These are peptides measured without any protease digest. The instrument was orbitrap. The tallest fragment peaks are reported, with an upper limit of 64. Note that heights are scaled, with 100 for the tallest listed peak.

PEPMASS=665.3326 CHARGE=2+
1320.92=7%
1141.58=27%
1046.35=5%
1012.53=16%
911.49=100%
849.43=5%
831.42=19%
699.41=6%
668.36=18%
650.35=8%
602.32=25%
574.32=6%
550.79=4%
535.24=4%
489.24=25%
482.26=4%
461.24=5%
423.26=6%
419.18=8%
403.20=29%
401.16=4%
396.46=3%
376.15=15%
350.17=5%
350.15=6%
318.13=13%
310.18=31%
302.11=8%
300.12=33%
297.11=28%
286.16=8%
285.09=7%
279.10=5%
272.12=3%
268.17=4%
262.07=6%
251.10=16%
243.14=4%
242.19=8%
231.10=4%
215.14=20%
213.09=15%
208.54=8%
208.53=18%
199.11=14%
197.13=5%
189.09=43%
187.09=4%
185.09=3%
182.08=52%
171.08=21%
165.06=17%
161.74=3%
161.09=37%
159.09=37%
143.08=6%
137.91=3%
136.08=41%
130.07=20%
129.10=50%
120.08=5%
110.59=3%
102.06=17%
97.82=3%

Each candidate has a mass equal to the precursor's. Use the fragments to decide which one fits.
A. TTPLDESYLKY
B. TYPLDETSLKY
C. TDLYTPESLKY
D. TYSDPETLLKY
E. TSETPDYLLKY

E
b and y ions matched: 3 for A, 3 for B, 3 for C, 3 for D and 10 for E.

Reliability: almost certain
Peak annotations: {"102.06": "immonium E", "136.08": "immonium Y", "161.09": "a2", "171.08": "b2-H2O", "182.08": "y1", "185.09": "internal-PD-CO", "189.09": "b2", "199.11": "internal-TP", "213.09": "internal-PD", "231.10": "internal-ET", "242.19": "internal-LK", "251.10": "internal-DY-CO", "279.10": "internal-DY", "300.12": "b3-H2O", "310.18": "y2", "318.13": "b3", "376.15": "internal-PDY", "401.16": "b4-H2O", "419.18": "b4", "423.26": "y3", "489.24": "internal-PDYL", "602.32": "internal-PDYLL", "699.41": "y5", "911.49": "y7", "1012.53": "y8", "1141.58": "y9"}